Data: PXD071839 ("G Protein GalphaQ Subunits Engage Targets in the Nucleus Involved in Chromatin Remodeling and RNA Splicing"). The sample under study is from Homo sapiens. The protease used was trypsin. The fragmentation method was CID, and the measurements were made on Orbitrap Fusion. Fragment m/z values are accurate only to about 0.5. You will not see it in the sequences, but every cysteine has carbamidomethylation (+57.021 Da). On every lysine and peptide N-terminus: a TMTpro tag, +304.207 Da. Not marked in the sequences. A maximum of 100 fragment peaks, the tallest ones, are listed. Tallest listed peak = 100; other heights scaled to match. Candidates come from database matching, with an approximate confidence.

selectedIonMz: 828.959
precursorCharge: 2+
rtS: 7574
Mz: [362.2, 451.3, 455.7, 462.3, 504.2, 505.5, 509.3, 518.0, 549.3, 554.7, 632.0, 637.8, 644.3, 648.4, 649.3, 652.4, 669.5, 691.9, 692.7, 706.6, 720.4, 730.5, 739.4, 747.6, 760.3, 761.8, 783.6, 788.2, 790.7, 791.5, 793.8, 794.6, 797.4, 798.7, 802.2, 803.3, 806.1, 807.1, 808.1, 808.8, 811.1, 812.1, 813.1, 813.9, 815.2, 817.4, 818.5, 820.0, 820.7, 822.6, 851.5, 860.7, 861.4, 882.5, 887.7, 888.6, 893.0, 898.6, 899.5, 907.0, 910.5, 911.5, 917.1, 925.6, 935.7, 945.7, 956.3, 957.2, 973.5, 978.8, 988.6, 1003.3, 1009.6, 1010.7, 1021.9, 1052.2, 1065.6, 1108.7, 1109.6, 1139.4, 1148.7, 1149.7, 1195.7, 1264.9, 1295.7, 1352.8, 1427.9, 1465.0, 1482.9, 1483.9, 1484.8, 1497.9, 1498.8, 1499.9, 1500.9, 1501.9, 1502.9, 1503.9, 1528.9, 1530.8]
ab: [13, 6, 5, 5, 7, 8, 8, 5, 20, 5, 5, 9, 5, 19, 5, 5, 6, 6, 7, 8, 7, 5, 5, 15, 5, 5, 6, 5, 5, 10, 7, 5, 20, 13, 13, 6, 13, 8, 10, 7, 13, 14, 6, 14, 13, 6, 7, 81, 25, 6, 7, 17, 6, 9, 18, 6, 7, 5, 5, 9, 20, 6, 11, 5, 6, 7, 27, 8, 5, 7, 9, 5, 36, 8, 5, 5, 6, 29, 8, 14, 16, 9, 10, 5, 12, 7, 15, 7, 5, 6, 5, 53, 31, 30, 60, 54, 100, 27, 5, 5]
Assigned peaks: [(462.3, "y4"), (549.3, "y5"), (648.4, "y6"), (747.6, "y7"), (860.7, "y8"), (988.6, "y9"), (1148.7, "y10"), (1295.7, "y11"), (362.2, "b1"), (509.3, "b2"), (669.5, "b3"), (797.4, "b4"), (910.5, "b5"), (1009.6, "b6"), (1108.7, "b7"), (1195.7, "b8"), (1482.9, "b11"), (730.5, "y7-17"), (1352.8, "b10-17"), (882.5, "a5"), (820.0, "precursor-18^2+"), (649.3, "y6 isotope"), (911.5, "b5 isotope"), (1010.7, "b6 isotope"), (1109.6, "b7 isotope"), (1149.7, "y10 isotope"), (1483.9, "b11 isotope")]
ID: GFCQLVVSSSLR
Match confidence: 99%
Modifications: only the fixed ones | Elemental formula: C66[13C]7H122N18[15N]2O21S | Monoisotopic mass: 1655.8990 Da | Cleavages seen: 9 of 11 | Source protein: Solute carrier family 12 member 7 (SLC12A7, Q9Y666) | Position in protein: 760-771 | Measured neutral mass: 1655.903 Da